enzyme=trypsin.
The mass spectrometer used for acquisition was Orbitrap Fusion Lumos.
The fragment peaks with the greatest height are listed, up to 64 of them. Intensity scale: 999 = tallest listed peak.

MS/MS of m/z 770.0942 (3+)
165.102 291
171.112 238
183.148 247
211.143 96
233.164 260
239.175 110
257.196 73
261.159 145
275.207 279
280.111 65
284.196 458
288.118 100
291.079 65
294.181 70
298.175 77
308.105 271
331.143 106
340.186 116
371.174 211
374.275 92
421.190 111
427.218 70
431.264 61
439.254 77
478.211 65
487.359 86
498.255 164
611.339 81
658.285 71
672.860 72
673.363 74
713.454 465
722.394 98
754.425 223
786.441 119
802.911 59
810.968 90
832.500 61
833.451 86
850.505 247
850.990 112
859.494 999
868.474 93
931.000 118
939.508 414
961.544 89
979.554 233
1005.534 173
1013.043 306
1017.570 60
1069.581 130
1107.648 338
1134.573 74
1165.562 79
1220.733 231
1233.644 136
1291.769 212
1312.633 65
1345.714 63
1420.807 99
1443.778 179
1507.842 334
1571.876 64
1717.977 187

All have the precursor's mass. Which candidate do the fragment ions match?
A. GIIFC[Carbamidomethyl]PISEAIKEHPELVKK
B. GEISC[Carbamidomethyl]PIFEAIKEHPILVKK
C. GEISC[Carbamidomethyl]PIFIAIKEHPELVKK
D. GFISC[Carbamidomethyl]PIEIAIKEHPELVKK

A
Tally of matched b and y ions: 21 for A, 4 for B, 10 for C and 9 for D.

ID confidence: almost certain, 99%
Fragment ions: 171.112 b2; 183.148 int PI-CO; 211.143 int PI; 233.164 int IF-CO; 257.196 y2-H2O; 261.159 int IF; 275.207 y2; 280.111 int FC[Carbamidomethyl]-CO; 284.196 b3; 288.118 int SEA; 298.175 int PIS; 308.105 int FC[Carbamidomethyl]; 340.186 int PEL; 371.174 int C[Carbamidomethyl]PI; 374.275 y3; 421.190 int IFC[Carbamidomethyl]; 427.218 int PISE; 431.264 b4; 439.254 int PELV; 487.359 y4; 498.255 int PISEA; 611.339 int PISEAI; 713.454 y6; 754.425 y13^2; 810.968 y14^2; 832.500 y7-H2O; 850.505 y7; 859.494 y15^2; 931.000 y16-NH3^2; 939.508 y16^2; 961.544 y8-H2O; 979.554 y8; 1013.043 y17^2; 1069.581 y18^2; 1107.648 y9; 1220.733 y10; 1291.769 y11; 1420.807 y12; 1507.842 y13; 1717.977 y15